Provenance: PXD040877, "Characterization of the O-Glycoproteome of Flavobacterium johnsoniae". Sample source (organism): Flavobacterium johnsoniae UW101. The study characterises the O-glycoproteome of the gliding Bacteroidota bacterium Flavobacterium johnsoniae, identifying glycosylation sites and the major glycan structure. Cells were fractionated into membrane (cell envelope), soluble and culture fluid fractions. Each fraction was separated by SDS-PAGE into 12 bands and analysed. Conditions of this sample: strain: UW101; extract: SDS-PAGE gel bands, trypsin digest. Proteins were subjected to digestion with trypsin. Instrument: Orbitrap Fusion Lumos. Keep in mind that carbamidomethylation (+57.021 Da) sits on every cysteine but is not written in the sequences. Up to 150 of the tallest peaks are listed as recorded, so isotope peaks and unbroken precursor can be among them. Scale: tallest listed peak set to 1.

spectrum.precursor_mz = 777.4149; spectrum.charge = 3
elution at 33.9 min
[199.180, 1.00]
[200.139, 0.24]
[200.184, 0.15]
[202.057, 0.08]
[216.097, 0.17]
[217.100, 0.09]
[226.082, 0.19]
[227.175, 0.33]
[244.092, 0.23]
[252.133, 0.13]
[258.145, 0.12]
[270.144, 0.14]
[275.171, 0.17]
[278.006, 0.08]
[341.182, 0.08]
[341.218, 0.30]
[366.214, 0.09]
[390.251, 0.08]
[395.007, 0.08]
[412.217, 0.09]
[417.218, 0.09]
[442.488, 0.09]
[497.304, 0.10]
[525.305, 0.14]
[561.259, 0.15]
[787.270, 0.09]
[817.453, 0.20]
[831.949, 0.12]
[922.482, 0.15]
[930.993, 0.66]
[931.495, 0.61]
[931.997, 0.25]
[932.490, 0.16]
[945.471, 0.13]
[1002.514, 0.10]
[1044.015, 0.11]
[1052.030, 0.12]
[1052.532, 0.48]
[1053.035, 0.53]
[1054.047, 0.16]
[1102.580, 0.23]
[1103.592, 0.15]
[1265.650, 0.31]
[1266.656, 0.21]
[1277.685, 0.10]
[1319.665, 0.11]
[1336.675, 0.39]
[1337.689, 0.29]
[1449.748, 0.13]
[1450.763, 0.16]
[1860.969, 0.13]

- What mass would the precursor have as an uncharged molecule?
  (m/z − 1.00728) × 3 = 2329.223 Da.

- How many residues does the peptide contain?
  The peptide is 22 residues long.

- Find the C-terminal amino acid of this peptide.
  Lysine (K).

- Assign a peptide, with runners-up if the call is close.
  * IINEPTAAALAYGLDKKGNDQK (confidence 99%)

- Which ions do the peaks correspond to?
  275.171 [y2], 561.259 [y5], 817.453 [y7], 1102.580 [y10], 1265.650 [y11], 1336.675 [y12], 1449.748 [y13], 831.949 [y16²⁺], 1860.969 [y18], 930.993 [y18²⁺], 1052.532 [y20²⁺], 227.175 [b2], 341.218 [b3], 258.145 [y2-NH3], 1319.665 [y12-NH3], 922.482 [y18-NH3²⁺], 1044.015 [y20-NH3²⁺], 199.180 [a2], 216.097 [int. NE-CO], 226.082 [int. NE-H2O], 244.092 [int. NE], 252.133 [int. PTA-H2O], 270.144 [int. PTA], 341.182 [int. PTAA], 412.217 [int. PTAAA], 525.305 [int. PTAAAL], 200.184 [a2 M+1], 931.495 [y18²⁺ M+1], 931.997 [y18²⁺ M+2], 932.490 [y18²⁺ M+3], 1053.035 [y20²⁺ M+1], 1103.592 [y10 M+1], 1266.656 [y11 M+1], 1337.689 [y12 M+1], 1450.763 [y13 M+1]

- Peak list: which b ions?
  b2 and b3.